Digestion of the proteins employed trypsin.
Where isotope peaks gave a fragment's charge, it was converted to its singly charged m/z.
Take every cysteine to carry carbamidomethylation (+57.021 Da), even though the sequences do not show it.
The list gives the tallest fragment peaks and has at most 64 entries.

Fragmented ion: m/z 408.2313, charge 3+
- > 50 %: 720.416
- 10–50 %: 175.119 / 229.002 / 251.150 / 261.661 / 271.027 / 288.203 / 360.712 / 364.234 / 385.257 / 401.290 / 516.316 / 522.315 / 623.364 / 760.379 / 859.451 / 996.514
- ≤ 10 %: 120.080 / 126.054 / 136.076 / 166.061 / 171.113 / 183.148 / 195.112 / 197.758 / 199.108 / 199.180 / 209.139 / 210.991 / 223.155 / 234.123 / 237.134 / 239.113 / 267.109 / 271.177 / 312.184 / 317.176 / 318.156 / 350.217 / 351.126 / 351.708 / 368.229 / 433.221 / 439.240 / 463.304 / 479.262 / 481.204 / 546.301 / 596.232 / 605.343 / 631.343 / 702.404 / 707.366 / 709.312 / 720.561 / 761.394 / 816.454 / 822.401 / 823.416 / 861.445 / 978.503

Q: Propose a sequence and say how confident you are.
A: {"ILHVEDDILR": "99%"}

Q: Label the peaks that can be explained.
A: 175.119 y1, 199.180 a2, 271.177 y2-NH3, 288.203 y2, 350.217 internal LHV, 364.234 b3, 401.290 y3, 463.304 b4, 479.262 internal LHVE, 481.204 internal HVED, 516.316 y4, 546.301 y9-H2O++, 631.343 y5, 707.366 b6, 760.379 y6, 822.401 b7, 859.451 y7, 978.503 y8-H2O, 996.514 y8